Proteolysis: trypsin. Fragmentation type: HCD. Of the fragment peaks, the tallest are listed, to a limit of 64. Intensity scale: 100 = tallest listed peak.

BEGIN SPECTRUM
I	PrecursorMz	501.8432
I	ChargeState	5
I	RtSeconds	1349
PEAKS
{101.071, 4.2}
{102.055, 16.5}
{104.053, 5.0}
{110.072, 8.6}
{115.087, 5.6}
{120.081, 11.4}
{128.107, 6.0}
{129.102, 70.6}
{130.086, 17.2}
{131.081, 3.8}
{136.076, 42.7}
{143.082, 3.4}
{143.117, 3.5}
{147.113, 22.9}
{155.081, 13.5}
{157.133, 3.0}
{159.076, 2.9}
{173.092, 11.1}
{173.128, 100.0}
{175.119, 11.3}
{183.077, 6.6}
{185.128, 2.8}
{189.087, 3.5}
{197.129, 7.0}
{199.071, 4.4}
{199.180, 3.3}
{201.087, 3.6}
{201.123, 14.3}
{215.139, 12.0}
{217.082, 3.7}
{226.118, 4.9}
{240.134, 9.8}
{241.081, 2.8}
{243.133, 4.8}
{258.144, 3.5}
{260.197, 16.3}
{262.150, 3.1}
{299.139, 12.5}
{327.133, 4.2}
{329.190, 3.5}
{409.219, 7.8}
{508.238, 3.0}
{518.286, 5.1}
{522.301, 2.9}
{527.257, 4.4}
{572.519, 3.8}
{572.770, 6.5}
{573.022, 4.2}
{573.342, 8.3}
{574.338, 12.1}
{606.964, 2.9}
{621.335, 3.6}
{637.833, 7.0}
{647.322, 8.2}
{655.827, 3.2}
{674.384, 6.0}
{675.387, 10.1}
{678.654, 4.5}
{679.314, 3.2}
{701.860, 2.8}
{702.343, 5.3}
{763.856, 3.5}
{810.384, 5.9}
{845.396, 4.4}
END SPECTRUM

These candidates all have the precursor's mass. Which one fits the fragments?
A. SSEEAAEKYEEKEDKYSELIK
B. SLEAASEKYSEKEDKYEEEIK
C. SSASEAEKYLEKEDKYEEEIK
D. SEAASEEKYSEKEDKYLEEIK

Option: B; peptide: SLEAASEKYSEKEDKYEEEIK. Matching b and y ions: 2 for A, 12 for B, 7 for C and 4 for D.

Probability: 0.99
Assigned peaks: {"102.055": "Imm-E", "115.087": "internal AA-CO", "129.102": "y_1-H2O", "130.086": "y_1-NH3", "131.081": "internal AS-CO", "136.076": "Imm-Y", "143.082": "internal AA", "147.113": "y_1", "159.076": "internal AS", "173.092": "internal EA-CO", "173.128": "a_2", "183.077": "internal EA-H2O", "189.087": "internal SE-CO", "199.071": "internal SE-H2O", "201.087": "internal EA", "201.123": "b_2", "215.139": "internal LE-CO", "217.082": "internal SE", "240.134": "internal EK-H2O", "243.133": "internal LE", "258.144": "internal EK", "260.197": "y_2", "508.238": "internal SEKY", "518.286": "y_4", "527.257": "y_8++", "647.322": "y_5", "655.827": "y_10++", "678.654": "y_16+++", "702.343": "y_17+++", "763.856": "y_12++", "810.384": "y_6", "845.396": "y_13++"}